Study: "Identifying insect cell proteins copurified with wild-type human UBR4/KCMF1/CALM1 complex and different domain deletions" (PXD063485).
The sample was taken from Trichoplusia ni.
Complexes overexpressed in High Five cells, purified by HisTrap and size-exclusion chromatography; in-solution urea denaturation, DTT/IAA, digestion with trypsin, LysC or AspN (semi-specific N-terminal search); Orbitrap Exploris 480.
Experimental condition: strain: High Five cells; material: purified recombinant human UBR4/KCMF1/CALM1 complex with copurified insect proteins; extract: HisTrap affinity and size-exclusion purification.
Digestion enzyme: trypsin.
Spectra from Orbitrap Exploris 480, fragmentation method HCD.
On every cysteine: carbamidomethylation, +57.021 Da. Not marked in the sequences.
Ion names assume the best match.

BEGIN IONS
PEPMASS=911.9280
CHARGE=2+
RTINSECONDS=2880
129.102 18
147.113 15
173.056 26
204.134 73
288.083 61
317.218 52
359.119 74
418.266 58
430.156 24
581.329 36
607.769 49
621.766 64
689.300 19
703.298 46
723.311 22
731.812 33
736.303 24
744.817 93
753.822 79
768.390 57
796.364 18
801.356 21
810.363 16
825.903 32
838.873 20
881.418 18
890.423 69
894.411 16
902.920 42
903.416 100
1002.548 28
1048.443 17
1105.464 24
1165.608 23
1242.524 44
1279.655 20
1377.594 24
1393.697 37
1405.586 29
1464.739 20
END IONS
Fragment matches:
y1 +K: 147.113
y2 +G: 204.134
y3 +I: 317.218
y4 +T: 418.266
y5 +Y: 581.329
y9: 1002.548
y10 +Y: 1165.608
y11 +N: 1279.655
y12 +N: 1393.697
y13 +A: 1464.739
y14^2 +A: 768.390
y15^2 +D: 825.903
b1 +(carb)-E: 173.056
b2 +D: 288.083
b3 +A: 359.119
b4 +A: 430.156
b9: 1048.443
b10 +G: 1105.464
b11 +H: 1242.524
b11^2: 621.766
b12 +Y: 1405.586
b12^2: 703.298
b13^2 +T: 753.822
b14^2 +I: 810.363
b15^2 +G: 838.873
y1-H2O: 129.102
b13-H2O^2: 744.817
b14-H2O^2: 801.356
a12: 1377.594
p-H2O^2: 902.920
p-NH3^2: 903.416
Peptide: (carb)-EDAANNYARGHYTIGK
Match confidence: high
Competing matches: none in contention
Mass error: +1.1 ppm; Intensity explained: 83%; Order not shown by the fragments: A8-R9